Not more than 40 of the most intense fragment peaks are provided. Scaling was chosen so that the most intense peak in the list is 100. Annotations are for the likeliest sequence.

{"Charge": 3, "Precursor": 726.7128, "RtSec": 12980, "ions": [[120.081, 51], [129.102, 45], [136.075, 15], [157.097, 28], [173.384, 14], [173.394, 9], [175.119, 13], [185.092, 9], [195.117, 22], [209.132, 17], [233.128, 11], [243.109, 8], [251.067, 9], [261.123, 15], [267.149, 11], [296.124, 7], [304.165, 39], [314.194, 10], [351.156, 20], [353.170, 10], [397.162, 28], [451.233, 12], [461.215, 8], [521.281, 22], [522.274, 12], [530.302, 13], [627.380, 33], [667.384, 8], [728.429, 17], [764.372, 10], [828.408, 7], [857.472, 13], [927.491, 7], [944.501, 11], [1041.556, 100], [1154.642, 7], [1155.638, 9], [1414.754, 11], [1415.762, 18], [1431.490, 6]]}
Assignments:
120.081	immonium F
129.102	a(1)
136.075	immonium Y
157.097	b(1)
175.119	y(1)
185.092	int PS
233.128	int PY-CO
243.109	int NQ
261.123	int PY
304.165	b(2)
314.194	y(5)++
451.233	b(3)
461.215	int FANQ
521.281	y(9)++
522.274	b(4)
627.380	y(5)
728.429	y(6)
764.372	b(6)
857.472	y(7)
944.501	y(8)
1041.556	y(9)
1154.642	y(10)
1155.638	y(10) iso1
1414.754	y(12)
1415.762	y(12) iso1
ID: [Carbamyl]-IFFANQPYLPSETPELLR
Match confidence: 0.90
Close rivals: n/a
Mods: carbamylation on the N-terminus | Theoretical neutral mass: 2177.1157 Da | Error: +0.4 ppm | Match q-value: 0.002 | Neutral mass: 2177.117 Da | Order not shown by the fragments: N5-Q6, P7-Y8, P14-L17

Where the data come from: The sample: organism: human gut microbiota; material: fecal microbes (stool). The protease used was trypsin. The mass spectrometer used was Orbitrap Fusion, with HCD as the fragmentation method.